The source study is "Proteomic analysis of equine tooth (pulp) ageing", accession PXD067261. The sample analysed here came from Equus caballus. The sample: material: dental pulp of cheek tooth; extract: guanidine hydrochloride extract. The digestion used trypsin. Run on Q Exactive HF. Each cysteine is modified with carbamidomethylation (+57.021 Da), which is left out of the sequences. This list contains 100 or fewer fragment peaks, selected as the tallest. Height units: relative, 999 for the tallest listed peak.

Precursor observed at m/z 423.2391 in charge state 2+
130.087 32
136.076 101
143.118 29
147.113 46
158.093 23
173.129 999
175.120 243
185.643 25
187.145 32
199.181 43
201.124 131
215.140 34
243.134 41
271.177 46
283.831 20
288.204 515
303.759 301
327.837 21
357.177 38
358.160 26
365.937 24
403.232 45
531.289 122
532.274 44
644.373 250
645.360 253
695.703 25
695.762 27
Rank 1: SIIEDLR
Posterior probability: 70%
Competing matches: SLLEDLR, probability 10%; SLLEDIR, probability 10%
Observed mass: 844.464 Da
Assignments (best match):
158.093: y1-NH3
173.129: a2
175.120: y1
201.124: b2
215.140: internal-IE-CO
243.134: internal-IE
271.177: y2-NH3
288.204: y2
358.160: internal-IED
403.232: y3
532.274: y4
645.360: y5